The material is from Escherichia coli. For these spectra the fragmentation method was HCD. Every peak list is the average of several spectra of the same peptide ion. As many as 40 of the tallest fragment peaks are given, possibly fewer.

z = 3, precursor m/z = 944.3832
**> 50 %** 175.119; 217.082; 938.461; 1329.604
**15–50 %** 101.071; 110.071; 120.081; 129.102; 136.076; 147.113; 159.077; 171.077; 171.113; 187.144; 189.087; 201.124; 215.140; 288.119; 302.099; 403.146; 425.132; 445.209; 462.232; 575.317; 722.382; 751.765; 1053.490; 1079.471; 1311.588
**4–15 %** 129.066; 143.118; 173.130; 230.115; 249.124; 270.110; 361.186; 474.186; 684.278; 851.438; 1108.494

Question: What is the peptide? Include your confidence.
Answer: TDADAADLITSDC[Carbamidomethyl]DPH[Phospho]DSEFITGER 99%

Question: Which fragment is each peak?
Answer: b2 (217.082), y1 (175.119), y8 (938.461), a2 (189.087), y9 (1053.490), F immonium (120.081), y6 (722.382), b4 (403.146), b3 (288.119), y4 (462.232), H immonium (110.071), internal TG (159.077), y5 (575.317), internal DAD (302.099), y4-NH3 (445.209), internal IT (215.140), internal IT-CO (187.144), y7 (851.438), b5 (474.186), b3-H2O (270.110), y11(2+) (684.278), y3 (361.186)

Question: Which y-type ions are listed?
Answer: y1, y3, y4, y5, y6, y7, y8, y9 and y11.